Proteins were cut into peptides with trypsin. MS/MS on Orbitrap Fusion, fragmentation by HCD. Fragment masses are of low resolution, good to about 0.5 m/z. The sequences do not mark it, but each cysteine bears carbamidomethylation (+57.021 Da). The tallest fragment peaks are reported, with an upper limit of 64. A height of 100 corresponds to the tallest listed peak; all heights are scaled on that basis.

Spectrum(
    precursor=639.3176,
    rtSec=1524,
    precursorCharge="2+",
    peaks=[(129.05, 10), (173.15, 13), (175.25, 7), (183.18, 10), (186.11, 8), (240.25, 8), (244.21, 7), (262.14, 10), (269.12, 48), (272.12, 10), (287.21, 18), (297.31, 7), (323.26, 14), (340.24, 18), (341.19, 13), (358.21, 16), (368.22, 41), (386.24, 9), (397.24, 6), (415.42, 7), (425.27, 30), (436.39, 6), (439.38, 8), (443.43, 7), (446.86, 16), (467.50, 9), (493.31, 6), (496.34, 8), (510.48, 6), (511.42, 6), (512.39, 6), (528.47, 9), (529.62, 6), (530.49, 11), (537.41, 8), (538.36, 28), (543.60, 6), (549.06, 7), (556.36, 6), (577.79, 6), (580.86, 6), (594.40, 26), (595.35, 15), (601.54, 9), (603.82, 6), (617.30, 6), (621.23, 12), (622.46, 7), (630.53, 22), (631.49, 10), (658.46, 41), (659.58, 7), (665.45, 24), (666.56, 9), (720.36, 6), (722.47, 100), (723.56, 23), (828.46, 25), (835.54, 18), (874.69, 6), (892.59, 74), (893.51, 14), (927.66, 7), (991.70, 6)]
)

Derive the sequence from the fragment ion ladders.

In neutral form, the 2+ precursor at m/z 639.3176 has a mass of 1276.621 Da.

Start at 19.018 (water plus a proton) and follow the y series from the C-terminus:
y1 175.25: +156.23 = R
y2 262.14: +86.89 = S
y4 537.41: +275.27 = a gap, perhaps C(+57.02) + D, or F + K/Q, or K/Q + M(+15.99)
y5 594.40: +56.99 = G
y6 665.45: +71.05 = A
y7 722.47: +57.02 = G
y8 835.54: +113.07 = L/I
y9 892.59: +57.05 = G
y10 991.70: +99.11 = V
Subtracting the last y ion from MH+: 285.93 = unidentified residues

Here is the b series, read from the N-terminus and starting from a proton (1.007):
b? 186.11: +185.10 = a gap, perhaps A + N, or G + K/Q
b? 287.21: +101.10 = T
b? 386.24: +99.03 = V
b? 443.43: +57.19 = G
b? 556.36: +112.93 = L/I

Putting the steps together: [185.10 Da]TVGLGAG[275.27 Da]SR. This is not a full sequence. Read L as L or I.

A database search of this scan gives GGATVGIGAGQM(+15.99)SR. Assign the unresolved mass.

Gap 185.10 -> GGA (185.080)
Gap 275.27 -> QM(+15.99) (275.094)
Calculated mass 1276.619 Da; observed 1276.621 Da.

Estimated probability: 99%
Marked peaks:
175.25,y1
262.14,y2
537.41,y4
594.40,y5
665.45,y6
722.47,y7
835.54,y8
892.59,y9
446.86,y9++
991.70,y10
496.34,y10++
186.11,b3
287.21,b4
386.24,b5
443.43,b6
556.36,b7
244.21,y2-H2O
874.69,y9-H2O
269.12,b4-H2O
368.22,b5-H2O
425.27,b6-H2O
415.42,a6
528.47,a7
630.53,parent-H2O++
666.56,y6 isotope
723.56,y7 isotope
893.51,y9 isotope